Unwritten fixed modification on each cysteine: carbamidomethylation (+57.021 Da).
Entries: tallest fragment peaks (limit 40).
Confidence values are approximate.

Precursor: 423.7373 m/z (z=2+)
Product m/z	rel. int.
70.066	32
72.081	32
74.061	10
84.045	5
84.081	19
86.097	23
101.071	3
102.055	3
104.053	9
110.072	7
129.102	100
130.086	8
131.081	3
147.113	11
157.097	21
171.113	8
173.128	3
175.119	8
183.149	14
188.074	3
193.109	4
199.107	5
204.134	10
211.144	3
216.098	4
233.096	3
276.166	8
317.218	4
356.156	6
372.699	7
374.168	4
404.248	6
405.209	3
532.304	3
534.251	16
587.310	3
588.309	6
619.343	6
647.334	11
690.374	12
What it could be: {"GVASQSIGK": "low, 50%", "GVASQSLGK": "low, 50%"}
Neutral mass: 845.460 Da
Annotated peaks for the leading candidate: 72.08 = imm V | 84.05 = imm Q-NH3 | 84.08 = imm K-NH3 | 86.10 = imm L/I | 101.07 = imm Q | 129.10 = a(2) | 130.09 = y(1)-NH3 | 147.11 = y(1) | 157.10 = b(2) | 171.11 = int(VA) | 204.13 = y(2) | 216.10 = int(SQ) | 317.22 = y(3) | 374.17 = int(ASQS) | 404.25 = y(4) | 532.30 = y(5) | 619.34 = y(6) | 690.37 = y(7)

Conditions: Taxonomy: Glycine max. The sample: material: leaf; setting: growth chamber, vermiculite; time: 28 days after planting. The proteins had been digested by trypsin. Data were collected on Q Exactive HF.